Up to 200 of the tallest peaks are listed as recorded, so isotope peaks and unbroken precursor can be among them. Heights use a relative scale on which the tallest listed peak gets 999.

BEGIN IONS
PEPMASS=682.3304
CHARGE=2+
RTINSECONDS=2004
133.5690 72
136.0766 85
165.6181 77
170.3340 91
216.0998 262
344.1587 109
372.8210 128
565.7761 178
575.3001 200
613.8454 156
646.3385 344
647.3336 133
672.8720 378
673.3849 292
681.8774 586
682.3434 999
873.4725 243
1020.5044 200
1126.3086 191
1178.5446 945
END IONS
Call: SQQM(ox)NLADALEK 90%
Modified residues: oxidation on M4; Mass error: +1.0 ppm; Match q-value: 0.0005; Precursor neutral mass: 1362.646 Da; Residues the ladder does not order: S1-Q2, N5-L6, D8-K12
What each peak is: b2 216.0998, b3 344.1587, y10-H2O^2+ 565.7761, y5 575.3001, y6 646.3385, y8 873.4725, y9 1020.5044

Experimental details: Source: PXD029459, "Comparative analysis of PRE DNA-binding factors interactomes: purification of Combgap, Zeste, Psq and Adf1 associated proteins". organism=Drosophila melanogaster. Enzyme used for proteolysis: trypsin. Instrument for these spectra: Orbitrap Fusion Lumos.